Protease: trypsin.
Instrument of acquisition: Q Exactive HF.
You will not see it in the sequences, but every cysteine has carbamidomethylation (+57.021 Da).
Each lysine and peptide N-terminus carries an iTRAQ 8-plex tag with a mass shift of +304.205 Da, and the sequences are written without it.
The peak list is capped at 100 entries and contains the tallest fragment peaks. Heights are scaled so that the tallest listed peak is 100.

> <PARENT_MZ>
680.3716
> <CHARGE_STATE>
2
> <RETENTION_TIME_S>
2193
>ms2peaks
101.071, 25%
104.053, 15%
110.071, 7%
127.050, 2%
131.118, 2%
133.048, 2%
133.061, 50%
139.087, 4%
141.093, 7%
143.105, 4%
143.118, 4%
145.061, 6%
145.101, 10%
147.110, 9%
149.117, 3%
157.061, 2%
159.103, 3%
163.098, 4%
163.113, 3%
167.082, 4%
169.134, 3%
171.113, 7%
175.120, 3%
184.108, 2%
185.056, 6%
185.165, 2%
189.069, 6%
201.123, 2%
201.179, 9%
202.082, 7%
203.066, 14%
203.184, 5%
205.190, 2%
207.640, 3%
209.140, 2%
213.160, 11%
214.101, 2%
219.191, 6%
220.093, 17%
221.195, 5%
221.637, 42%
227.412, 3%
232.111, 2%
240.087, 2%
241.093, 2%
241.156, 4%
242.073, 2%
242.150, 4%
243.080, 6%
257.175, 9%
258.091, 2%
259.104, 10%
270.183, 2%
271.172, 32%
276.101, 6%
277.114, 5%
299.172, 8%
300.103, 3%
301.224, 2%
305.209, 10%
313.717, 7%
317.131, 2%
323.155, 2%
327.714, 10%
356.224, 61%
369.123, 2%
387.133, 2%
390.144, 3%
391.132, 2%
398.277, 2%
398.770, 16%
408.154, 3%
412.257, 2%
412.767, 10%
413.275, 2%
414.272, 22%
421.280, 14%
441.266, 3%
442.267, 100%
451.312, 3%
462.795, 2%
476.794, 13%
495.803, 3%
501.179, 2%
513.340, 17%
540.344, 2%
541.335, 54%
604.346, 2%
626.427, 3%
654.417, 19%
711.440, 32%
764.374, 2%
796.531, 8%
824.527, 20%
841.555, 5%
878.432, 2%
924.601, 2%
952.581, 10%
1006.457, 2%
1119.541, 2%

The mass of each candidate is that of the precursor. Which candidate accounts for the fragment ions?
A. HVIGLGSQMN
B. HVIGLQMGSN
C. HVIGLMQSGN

The answer is B, HVIGLQMGSN. Count the b and y ions that match: 7 for A, 12 for B and 8 for C.

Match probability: 99%
Annotated peaks:
101.07: immonium Q
104.05: immonium M
110.07: immonium H
127.05: int. GS-H2O
133.06: y1
143.12: int. IG-CO
145.06: int. GS
171.11: int. IG
185.17: int. VI-CO
189.07: int. MG
202.08: y2-H2O
203.07: y2-NH3
213.16: int. VI
220.09: y2
242.15: int. LQ
258.09: int. MGS-H2O
259.10: y3-H2O
276.10: int. MGS
277.11: y3
299.17: int. GLQ
305.21: intact tag
390.14: y4-H2O
391.13: y4-NH3
408.15: y4
412.77: b5²⁺
414.27: a1
442.27: b1
476.79: b6²⁺
513.34: a2
541.34: b2
626.43: a3
654.42: b3
711.44: b4
796.53: a5
824.53: b5
952.58: b6